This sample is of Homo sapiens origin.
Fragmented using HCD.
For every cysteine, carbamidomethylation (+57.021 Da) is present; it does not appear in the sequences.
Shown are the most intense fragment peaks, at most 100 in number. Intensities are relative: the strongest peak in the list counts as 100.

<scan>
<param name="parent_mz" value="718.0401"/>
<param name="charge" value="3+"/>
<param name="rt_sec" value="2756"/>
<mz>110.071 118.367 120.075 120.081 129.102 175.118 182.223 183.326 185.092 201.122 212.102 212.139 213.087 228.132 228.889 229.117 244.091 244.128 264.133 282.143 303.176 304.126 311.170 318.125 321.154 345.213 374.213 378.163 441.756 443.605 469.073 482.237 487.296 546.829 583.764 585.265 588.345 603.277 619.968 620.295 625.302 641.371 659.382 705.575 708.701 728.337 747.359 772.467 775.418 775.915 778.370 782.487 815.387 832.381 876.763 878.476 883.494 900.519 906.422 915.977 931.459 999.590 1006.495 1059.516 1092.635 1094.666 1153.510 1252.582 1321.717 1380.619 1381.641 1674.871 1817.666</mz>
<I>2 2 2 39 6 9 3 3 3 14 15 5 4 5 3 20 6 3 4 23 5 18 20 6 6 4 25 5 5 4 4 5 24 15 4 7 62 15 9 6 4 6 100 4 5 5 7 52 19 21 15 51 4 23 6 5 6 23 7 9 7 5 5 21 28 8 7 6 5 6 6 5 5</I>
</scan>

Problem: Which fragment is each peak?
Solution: 175.118 y1, 303.176 y2, 374.213 y3, 487.296 y4, 588.345 y5, 659.382 y6, 772.467 y7, 900.519 y8, 999.590 y9, 775.418 y15 2+, 915.977 y18 2+, 603.277 b6, 1153.510 b12, 1252.582 b13, 641.371 y6-H2O, 883.494 y8-NH3, 441.756 y8-H2O 2+, 304.126 b3-H2O, 585.265 b6-H2O, 185.092 PS internal, 213.087 PD internal, 228.132 VQ internal, 264.133 PPS-H2O internal, 282.143 PPS internal, 120.081 F immonium, 775.915 y15 2+ M+1

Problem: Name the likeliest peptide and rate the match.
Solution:
#1 SSFPPSPGPSPDVQLATLAQR 99%

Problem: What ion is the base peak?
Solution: At m/z 659.382 the ion is y6, which denotes the last 6 residues (ATLAQR), charge 1+.

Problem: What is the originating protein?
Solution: Lipid droplet-regulating VLDL assembly factor AUP1 (AUP1, Q9Y679), residues 283 to 303.

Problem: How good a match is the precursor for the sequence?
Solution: m/z calculated: 718.0393. Resulting error: +1.1 ppm.